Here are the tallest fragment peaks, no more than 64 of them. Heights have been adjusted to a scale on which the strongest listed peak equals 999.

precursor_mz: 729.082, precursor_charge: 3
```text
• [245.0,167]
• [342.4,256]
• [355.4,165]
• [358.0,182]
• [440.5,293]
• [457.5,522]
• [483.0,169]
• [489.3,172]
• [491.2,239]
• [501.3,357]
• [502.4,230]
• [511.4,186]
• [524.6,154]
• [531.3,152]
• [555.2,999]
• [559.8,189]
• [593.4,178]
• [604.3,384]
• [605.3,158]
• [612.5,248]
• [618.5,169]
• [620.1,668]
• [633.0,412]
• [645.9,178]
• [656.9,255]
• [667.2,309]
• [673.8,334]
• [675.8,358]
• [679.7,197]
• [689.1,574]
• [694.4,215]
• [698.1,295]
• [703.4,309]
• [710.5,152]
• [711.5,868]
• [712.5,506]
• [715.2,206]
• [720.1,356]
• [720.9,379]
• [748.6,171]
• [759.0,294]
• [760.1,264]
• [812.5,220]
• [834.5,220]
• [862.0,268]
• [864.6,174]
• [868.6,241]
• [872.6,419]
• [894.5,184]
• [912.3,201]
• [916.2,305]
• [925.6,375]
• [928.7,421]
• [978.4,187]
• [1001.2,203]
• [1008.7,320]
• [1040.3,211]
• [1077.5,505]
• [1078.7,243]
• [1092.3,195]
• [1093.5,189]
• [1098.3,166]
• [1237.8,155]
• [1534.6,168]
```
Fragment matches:
* 501.3 = y5
* 555.2 = y11++
* 1237.8 = y12 +E
* 675.8 = y13++ +L
* 457.5 = b4
* 604.3 = b5 +F
* 1077.5 = b9
* 673.8 = b12++ +PNG
* 720.9 = b13-H2O++
* 710.5 = y7-NH3 or a6
* 605.3 = b5 M+1
Leading candidate: LDVEFK(+6)PLEPNGILLFSGGK(+6)
Estimated probability: 35%
Other possibilities: none close
Measured neutral mass: 2184.224 Da

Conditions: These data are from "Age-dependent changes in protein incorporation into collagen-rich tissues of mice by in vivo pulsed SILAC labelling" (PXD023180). The specimen is from Mus musculus. Recorded for this sample: treatment: pulsed SILAC heavy lysine diet. Protein digestion was performed with trypsin. Peptides were fragmented with CID. Fragment masses are of low resolution, good to about 0.5 m/z.